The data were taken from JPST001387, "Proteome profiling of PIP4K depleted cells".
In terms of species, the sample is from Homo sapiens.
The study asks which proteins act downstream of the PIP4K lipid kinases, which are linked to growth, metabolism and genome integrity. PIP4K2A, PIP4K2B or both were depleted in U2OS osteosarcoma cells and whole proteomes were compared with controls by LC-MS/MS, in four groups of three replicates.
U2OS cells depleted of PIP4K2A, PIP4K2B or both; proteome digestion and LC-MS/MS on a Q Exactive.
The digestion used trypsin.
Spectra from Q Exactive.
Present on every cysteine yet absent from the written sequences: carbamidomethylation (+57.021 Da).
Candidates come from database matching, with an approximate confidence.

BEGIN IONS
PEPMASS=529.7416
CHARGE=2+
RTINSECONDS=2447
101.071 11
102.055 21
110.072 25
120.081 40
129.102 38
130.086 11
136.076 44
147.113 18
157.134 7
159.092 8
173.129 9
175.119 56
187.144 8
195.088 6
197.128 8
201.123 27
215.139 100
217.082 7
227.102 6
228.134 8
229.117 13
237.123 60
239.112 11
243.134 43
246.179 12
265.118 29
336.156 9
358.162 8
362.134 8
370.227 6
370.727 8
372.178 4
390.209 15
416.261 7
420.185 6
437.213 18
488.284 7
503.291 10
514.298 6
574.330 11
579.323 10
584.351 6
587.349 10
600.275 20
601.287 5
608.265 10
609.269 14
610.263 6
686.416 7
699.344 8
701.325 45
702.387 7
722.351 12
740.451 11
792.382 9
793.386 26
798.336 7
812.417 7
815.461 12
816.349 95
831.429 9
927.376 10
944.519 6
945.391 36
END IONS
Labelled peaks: y1 = 175.119, y3 = 437.213, y4 = 600.275, y5 = 701.325, y6 = 816.349, y7 = 945.391, b2 = 243.134, b3 = 358.162, y3-NH3 = 420.185, y6-H2O = 798.336, y7-H2O = 927.376, a2 = 215.139, int DT = 217.082, int TY-CO = 237.123, int TY = 265.118, E immonium = 102.055, F immonium = 120.081, Y immonium = 136.076
Peptide call: LEDTYFDR
Probability correct: 0.99
Mods: none | Elemental formula: C47H67N11O17 | Share of listed intensity explained: 57% | Bond coverage: 6 of 7 | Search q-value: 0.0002 | Measured neutral mass: 1057.469 Da